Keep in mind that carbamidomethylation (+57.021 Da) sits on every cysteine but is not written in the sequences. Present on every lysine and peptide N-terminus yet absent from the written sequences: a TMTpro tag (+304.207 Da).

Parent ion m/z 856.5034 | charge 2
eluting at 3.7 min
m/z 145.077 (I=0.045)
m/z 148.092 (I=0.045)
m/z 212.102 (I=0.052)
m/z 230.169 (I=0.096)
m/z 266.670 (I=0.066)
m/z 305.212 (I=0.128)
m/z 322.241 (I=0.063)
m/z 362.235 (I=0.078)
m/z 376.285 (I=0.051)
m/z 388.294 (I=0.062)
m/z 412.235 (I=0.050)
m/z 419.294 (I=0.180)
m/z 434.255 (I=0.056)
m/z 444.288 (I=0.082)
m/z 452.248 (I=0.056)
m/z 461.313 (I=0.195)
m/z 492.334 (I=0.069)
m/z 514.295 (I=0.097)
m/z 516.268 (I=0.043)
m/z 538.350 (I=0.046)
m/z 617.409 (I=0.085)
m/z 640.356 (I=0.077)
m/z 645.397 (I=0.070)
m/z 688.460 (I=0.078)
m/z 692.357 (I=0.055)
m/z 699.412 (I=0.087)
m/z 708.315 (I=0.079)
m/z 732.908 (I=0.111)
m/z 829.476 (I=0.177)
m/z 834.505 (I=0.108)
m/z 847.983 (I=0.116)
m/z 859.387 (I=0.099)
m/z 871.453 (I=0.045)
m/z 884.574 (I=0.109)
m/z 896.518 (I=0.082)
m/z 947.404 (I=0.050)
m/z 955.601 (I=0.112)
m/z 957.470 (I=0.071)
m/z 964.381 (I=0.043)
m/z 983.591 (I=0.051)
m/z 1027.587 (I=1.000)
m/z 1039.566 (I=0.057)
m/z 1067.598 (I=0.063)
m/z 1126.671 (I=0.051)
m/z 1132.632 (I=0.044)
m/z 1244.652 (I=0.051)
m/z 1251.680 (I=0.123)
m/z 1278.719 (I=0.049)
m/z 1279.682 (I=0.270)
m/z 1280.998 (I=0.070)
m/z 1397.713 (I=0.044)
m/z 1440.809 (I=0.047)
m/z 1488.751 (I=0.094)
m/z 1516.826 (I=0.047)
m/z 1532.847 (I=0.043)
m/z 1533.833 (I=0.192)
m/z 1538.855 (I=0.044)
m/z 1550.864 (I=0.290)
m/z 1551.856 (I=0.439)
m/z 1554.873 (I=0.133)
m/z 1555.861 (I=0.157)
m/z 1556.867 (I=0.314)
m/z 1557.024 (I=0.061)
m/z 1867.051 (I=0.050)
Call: RPSAPVDFSK (90%)
Modifications: only the fixed ones
Chemical formula: C65[13C]14H128N16[15N]4O21
Monoisotopic mass: 1710.9914 Da
Bond coverage: 4 of 9
Protein: LRP chaperone MESD (MESD, Q14696)
Residues: 86-95
Protein's organism: Homo sapiens
Measured neutral mass: 1710.992 Da
Residues whose order the peaks leave open: P2-S3, A4-D7, S9-K10
Explained peaks: b7 at 1027.587, b1 at 461.313, whole tag at 305.212, y9 at 1251.680, parent-NH3 2+ at 847.983, b7 2+ at 514.295, b4-NH3 at 699.412, a3 at 617.409, b3 at 645.397, y7 at 1067.598, int PSAPV at 452.248, b9-NH3 at 1244.652, y2 at 538.350

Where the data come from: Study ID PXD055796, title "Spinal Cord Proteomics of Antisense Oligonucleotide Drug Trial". Organism(s): Homo sapiens. Sample details: run type: fraction series; material: spinal cord tissue; extract: high-pH reversed-phase peptide fraction; fraction: 05. The protease used was trypsin. Instrument: Orbitrap Astral, HCD.